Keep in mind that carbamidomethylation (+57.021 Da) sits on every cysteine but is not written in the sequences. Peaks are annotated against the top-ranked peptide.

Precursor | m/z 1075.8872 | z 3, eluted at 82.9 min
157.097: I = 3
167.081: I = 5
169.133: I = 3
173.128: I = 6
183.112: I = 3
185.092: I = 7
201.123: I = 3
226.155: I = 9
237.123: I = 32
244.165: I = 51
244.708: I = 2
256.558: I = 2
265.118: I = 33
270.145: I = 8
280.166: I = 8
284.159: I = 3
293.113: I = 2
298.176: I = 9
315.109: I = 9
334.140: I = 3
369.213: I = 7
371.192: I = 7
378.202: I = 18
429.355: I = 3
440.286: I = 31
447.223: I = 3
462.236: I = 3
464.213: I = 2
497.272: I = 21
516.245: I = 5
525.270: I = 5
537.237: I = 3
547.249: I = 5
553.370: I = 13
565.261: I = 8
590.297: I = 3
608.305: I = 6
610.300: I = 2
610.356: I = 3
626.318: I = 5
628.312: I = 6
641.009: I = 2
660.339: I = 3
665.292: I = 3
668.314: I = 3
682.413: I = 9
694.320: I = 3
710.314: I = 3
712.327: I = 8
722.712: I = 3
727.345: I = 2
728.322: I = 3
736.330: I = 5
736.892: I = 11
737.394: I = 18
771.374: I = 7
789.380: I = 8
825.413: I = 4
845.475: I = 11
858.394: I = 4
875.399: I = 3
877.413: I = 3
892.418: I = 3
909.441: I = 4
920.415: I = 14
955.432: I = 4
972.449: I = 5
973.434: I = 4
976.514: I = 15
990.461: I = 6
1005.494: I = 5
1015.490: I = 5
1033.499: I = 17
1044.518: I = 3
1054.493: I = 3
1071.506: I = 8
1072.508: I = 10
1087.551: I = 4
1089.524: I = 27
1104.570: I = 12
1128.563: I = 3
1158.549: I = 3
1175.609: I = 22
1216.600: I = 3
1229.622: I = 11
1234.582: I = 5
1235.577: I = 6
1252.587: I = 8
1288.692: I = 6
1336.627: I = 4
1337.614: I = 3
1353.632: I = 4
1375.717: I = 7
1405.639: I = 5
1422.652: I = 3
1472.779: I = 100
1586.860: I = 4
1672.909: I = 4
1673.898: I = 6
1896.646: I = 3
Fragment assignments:
* 244.17 = y2
* 440.29 = y4
* 553.37 = y5
* 682.41 = y6
* 845.48 = y7
* 976.51 = y8
* 1104.57 = y9
* 1175.61 = y10
* 1288.69 = y11
* 1375.72 = y12
* 1472.78 = y13
* 736.89 = y13++
* 1672.91 = y15
* 265.12 = b2
* 378.20 = b3
* 525.27 = b4
* 626.32 = b5
* 789.38 = b6
* 990.46 = b8
* 1089.52 = b9
* 1252.59 = b10
* 1353.63 = b11
* 226.16 = y2-H2O
* 1087.55 = y9-NH3
* 608.31 = b5-H2O
* 771.37 = b6-H2O
* 858.39 = b7-H2O
* 972.45 = b8-H2O
* 973.43 = b8-NH3
* 1071.51 = b9-H2O
* 1234.58 = b10-H2O
* 1422.65 = b12-H2O
* 237.12 = a2
* 497.27 = a4
* 157.10 = PS-CO internal
* 167.08 = PS-H2O internal
* 173.13 = SI-CO internal
* 183.11 = SI-H2O internal
* 185.09 = PS internal
* 201.12 = SI internal
* 280.17 = SIP-H2O internal
* 293.11 = YE internal
* 298.18 = SIP internal
* 369.21 = PSLA internal
* 464.21 = YSNV internal
* 537.24 = MYEL internal
* 628.31 = PSLAQM internal
* 737.39 = y13++ isotope
* 1072.51 = b9-H2O isotope
* 1235.58 = b10-H2O isotope
* 1673.90 = y15 isotope
Possible sequences:
#1 TYLFTYSNVYTSISIPSLAQMYELPVPK, probability 99%
Modifications: none | Cleavages seen: 21 of 27 | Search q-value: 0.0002 | Organism: Drosophila melanogaster | Measured neutral mass: 3224.640 Da | Residues whose order the peaks leave open: T1-Y2, S7-N8, S12-I13, S14-I15, P25-V26, P27-K28

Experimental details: Taxon: Drosophila melanogaster. Recorded for this sample: material: ovary; extract: streptavidin-enriched biotinylated peptides. Proteins were proteolysed with trypsin. Fragmentation: HCD; instrument: Orbitrap Eclipse.